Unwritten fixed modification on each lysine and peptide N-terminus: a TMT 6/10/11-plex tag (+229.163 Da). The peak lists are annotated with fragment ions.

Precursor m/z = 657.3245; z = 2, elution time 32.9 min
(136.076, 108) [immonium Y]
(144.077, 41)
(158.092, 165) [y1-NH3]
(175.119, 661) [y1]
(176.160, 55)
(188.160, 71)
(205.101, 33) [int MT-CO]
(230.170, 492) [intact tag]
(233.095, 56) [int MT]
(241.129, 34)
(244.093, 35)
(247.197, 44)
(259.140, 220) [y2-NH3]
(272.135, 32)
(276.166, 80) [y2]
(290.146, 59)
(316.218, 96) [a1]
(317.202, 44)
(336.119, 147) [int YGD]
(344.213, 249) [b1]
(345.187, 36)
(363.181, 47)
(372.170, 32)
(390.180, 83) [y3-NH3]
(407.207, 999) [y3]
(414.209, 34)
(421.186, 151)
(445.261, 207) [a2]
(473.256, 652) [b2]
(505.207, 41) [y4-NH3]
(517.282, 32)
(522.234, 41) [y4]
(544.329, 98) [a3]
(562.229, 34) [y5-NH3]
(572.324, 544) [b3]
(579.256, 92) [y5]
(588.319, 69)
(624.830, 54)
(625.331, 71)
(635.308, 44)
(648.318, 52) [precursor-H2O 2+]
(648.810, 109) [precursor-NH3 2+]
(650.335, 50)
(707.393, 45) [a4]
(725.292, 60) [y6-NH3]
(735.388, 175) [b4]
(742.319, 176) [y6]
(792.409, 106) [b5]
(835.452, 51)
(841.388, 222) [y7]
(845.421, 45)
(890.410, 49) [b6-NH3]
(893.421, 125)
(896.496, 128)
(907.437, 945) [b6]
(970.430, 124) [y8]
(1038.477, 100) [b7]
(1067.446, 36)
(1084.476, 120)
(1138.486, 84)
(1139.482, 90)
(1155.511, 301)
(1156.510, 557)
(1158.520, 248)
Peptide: NEVYGDMTR (very likely)
Calculated mass: 1312.6284 Da; Backbone bonds with an ion: 8 of 8; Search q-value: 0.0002; Taxon: Drosophila melanogaster; Measured neutral mass: 1312.634 Da; Order not fixed by the main ion series: none

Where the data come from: Sample: Drosophila melanogaster. The peptides come from proteins digested with trypsin. Which instrument and fragmentation? Orbitrap Fusion and HCD.